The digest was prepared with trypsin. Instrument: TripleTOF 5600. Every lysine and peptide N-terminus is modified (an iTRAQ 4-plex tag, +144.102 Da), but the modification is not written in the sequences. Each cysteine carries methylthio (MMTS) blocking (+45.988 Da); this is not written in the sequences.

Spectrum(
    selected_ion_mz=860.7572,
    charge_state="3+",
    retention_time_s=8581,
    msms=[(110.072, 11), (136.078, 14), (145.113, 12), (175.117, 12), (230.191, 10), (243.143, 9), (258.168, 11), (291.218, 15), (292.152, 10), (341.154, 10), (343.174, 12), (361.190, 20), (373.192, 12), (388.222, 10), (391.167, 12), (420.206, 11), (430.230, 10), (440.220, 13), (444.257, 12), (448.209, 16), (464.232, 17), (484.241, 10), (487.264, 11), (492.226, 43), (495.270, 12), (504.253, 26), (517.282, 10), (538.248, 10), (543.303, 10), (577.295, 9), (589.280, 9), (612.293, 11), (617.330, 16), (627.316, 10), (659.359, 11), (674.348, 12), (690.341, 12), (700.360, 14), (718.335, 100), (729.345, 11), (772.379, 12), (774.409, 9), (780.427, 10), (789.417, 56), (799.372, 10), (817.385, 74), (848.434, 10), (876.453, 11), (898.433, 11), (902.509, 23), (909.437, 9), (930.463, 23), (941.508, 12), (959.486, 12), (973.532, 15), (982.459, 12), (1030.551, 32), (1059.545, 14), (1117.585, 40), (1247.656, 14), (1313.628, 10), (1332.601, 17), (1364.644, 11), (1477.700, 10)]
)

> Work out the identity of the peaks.
175.117: y1+, 504.253: y6+, 617.330: y7+, 789.417: y9+, 902.509: y10+, 973.532: y11+, 487.264: y11++, 1030.551: y12+, 1117.585: y13+, 361.190: b2+, 492.226: b3+, 589.280: b4+, 817.385: b6+, 930.463: b7+, 1332.601: b11+, 700.360: y8-H2O+, 772.379: y9-NH3+, 343.174: b2-H2O+, 799.372: b6-H2O+, 464.232: a3+

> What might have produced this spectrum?
DTMPEVLESADMSGALATIGAGGSR (confidence 0.90)